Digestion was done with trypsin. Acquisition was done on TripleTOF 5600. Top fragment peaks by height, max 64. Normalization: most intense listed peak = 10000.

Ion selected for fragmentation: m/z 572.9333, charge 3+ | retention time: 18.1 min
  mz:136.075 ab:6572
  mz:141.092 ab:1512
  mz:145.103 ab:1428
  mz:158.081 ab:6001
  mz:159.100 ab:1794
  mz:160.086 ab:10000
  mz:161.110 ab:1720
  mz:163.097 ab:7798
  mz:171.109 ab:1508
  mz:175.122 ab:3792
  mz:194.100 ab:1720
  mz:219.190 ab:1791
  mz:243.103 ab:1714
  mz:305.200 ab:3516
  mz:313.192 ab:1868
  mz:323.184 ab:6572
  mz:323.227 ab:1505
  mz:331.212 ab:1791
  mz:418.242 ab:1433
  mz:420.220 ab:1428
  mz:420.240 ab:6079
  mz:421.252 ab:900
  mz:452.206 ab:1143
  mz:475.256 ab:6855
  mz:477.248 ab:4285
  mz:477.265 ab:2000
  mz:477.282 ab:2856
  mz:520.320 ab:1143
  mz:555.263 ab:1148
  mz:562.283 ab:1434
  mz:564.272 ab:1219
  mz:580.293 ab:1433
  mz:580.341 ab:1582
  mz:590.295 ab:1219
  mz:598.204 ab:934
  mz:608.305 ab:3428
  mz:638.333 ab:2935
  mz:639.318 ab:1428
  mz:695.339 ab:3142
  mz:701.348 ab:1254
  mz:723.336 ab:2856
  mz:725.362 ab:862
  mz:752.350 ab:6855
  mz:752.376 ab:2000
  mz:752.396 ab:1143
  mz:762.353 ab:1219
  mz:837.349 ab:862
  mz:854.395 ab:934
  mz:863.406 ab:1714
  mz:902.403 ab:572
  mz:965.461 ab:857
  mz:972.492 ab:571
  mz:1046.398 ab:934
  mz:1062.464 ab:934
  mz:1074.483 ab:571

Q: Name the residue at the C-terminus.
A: R, arginine.

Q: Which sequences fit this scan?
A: (itraq8)-DGMDNQGGYGSVGR, 0.99

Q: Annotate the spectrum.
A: 136.08 immonium Y, 175.12 y1, 331.21 y3, 418.24 y4, 420.24 b1, 475.26 y5, 477.27 b2, 555.26 y11^2, 590.30 b3-H2O, 608.31 b3, 638.33 y6, 695.34 y7, 723.34 b4, 752.38 y8, 863.41 y9-NH3, 1062.46 b8-NH3

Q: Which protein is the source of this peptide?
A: RRM domain-containing protein (HNRNPH3, A0ABI7ZBL6), residues 288 to 301.

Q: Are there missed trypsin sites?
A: None were missed.

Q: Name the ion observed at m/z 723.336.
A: The identity of the m/z 723.336 peak is b4: the first 4 residues (DGMD), charge 1+.

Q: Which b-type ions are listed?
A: b1, b2, b3 and b4.